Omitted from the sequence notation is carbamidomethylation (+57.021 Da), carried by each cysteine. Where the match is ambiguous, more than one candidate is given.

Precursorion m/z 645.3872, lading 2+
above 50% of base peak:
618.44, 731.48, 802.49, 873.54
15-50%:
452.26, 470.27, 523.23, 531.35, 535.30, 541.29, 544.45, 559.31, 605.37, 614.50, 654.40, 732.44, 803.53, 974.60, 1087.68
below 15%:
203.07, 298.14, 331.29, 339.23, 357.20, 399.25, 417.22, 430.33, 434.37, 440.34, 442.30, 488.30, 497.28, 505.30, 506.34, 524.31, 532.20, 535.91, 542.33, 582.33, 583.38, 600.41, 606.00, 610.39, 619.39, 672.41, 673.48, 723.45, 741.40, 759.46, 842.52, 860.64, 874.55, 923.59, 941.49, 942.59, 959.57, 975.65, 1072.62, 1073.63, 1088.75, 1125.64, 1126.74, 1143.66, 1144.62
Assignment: TTLTAAISTVLAK
Match probability: 0.99
PTMs: none
Chemical formula: C57H104N14O19
From protein: Elongation factor Tu (tuf, Q600B6)
Location: 32-44
Precursor neutral mass: 1288.760 Da
Order not shown by the fragments: none
Peak identities: 203.07 [b2] | 298.14 [b3-H2O] | 331.29 [y3] | 399.25 [b4-H2O] | 417.22 [b4] | 430.33 [y4] | 470.27 [b5-H2O] | 488.30 [b5] | 531.35 [y5] | 532.20 [y5 isotope] | 535.30 [y11-H2O²⁺] | 541.29 [b6-H2O] | 544.45 [y11²⁺] | 559.31 [b6] | 600.41 [y6-H2O] | 618.44 [y6] | 619.39 [y6 isotope] | 654.40 [b7-H2O] | 672.41 [b7] | 673.48 [b7 isotope] | 731.48 [y7] | 732.44 [y7 isotope] | 741.40 [b8-H2O] | 759.46 [b8] | 802.49 [y8] | 803.53 [y8 isotope] | 842.52 [b9-H2O] | 873.54 [y9] | 874.55 [y9 isotope] | 941.49 [b10-H2O] | 942.59 [b10-H2O isotope] | 959.57 [b10] | 974.60 [y10] | 975.65 [y10 isotope] | 1072.62 [b11] | 1073.63 [b11 isotope] | 1087.68 [y11] | 1088.75 [y11 isotope] | 1125.64 [b12-H2O] | 1143.66 [b12]

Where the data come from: Species in the dataset: Mesomycoplasma hyopneumoniae 232 and Mycoplasma feriruminatoris. Recorded for this sample: strain: 232; material: cells; medium: Hayflick medium without glucose with 0.5% sodium pyruvate; time: 48 h growth. Digested with trypsin. Spectra were acquired by CID fragmentation; the instrument was LTQ Orbitrap Velos. Expect fragment mass errors of up to 0.5 m/z.